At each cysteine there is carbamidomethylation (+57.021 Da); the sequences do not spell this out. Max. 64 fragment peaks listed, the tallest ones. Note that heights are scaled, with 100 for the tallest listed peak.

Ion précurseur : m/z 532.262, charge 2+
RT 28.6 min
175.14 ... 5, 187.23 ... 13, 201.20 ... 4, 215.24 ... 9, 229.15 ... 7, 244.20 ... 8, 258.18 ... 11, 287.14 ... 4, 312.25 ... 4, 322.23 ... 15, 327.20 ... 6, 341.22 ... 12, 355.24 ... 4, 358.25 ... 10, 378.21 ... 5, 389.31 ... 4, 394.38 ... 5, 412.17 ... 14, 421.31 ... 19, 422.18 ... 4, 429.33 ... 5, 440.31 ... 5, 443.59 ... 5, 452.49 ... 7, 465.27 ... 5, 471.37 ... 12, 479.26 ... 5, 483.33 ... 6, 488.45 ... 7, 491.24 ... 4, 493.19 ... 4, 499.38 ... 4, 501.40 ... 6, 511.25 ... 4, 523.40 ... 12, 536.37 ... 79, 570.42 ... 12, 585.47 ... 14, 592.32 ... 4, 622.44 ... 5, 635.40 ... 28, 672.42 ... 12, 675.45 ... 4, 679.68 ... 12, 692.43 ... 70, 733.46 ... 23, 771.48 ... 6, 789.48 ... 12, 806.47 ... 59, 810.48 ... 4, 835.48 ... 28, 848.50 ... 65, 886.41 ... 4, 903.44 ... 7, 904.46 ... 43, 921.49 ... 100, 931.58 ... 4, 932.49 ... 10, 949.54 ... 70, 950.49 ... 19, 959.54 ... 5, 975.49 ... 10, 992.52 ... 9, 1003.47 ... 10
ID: AADNGVDVFR
Probability: 99%
Chemical formula: C45H70N14O16 | Bond coverage: 9 of 9
Assigned peaks: 175.14: y1; 258.18: b3; 322.23: y2; 355.24: b4-NH3; 412.17: b5-NH3; 421.31: y3; 422.18: y3 iso1; 429.33: b5; 511.25: b6-NH3; 523.40: precursor-H2O²⁺; 536.37: y4; 635.40: y5; 675.45: y6-NH3; 692.43: y6; 789.48: y7-NH3; 806.47: y7; 903.44: y8-H2O; 904.46: y8-NH3; 921.49: y8; 975.49: y9-NH3; 992.52: y9

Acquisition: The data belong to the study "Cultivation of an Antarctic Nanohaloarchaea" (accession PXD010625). Experimental condition: run type: fraction series; organism: Candidatus Nanohaloarchaeum antarcticus with Halorubrum lacusprofundi (enrichment co-culture); material: cells (whole cell protein extract); extract: SDS-PAGE gel slice, in-gel trypsin digest; fraction: gel slice 52-95 kDa. Enzymatic digestion was performed using trypsin. Tandem mass spectra were obtained on Orbitrap Fusion Lumos. Fragment masses are of low resolution, good to about 0.5 m/z.